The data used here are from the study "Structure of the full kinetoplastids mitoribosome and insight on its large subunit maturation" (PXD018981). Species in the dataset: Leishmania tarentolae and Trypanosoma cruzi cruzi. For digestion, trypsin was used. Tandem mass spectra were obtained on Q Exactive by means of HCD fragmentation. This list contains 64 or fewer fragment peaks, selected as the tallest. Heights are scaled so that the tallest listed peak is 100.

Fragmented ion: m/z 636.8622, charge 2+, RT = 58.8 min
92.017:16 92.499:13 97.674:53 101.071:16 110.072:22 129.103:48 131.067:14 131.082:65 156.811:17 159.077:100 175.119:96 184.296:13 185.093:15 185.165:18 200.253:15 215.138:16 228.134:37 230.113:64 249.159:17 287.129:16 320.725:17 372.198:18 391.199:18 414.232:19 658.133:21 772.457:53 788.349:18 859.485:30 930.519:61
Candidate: SAALASPHLHLR (high)
Modifications: none | Precursor error: -0.0 ppm | Bonds covered: 6 of 11 | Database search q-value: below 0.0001 | Protein: Uncharacterized protein (LtaPh_0202800, A0A640K837) | Observed mass: 1271.710 Da
Annotated peaks: 110.072 [Imm-H], 131.082 [a2], 159.077 [b2], 175.119 [y1], 185.093 [int SP], 230.113 [b3], 414.232 [b5], 772.457 [y6], 859.485 [y7], 930.519 [y8]